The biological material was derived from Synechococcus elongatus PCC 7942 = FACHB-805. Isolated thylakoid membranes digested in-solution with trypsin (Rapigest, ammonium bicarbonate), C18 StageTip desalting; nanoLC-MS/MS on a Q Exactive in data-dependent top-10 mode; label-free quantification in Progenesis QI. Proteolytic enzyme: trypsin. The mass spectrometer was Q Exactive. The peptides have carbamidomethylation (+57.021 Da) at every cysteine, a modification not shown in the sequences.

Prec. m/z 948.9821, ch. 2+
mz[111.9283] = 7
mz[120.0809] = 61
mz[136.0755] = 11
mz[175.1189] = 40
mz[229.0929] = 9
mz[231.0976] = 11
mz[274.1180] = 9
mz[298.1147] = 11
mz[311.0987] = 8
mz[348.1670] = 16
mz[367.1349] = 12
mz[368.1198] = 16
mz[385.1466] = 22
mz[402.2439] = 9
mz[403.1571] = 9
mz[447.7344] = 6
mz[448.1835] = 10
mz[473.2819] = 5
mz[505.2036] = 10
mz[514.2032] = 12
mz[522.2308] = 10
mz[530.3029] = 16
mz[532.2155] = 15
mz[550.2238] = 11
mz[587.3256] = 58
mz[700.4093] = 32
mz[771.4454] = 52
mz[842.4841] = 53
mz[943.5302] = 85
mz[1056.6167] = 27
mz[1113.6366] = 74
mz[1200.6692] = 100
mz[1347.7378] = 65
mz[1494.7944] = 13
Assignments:
175.1189  y1 +R
402.2439  y4 +GAV
473.2819  y5 +A
530.3029  y6 +G
587.3256  y7 +G
700.4093  y8 +L
771.4454  y9 +A
842.4841  y10 +A
943.5302  y11 +T
1056.6167  y12 +L
1113.6366  y13 +G
1200.6692  y14 +S
1347.7378  y15 +F
1494.7944  y16 +F
403.1571  b6
550.2238  b7 +F
385.1466  b6-H2O
532.2155  b7-H2O
522.2308  a7
229.0929  int. GGGG
120.0809  imm. F
Possible peptides:
1) SSGGGGFFSGLTAALGGAGAVR [0.99]
PTMs: none; Chemical formula: C82H129N25O27; Mass error: +0.4 ppm; Matched intensity: 85%; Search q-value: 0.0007; Protein: Phycobiliprotein ApcE (apcE, P28035); Order taken from the database: S1-G6, G19-V21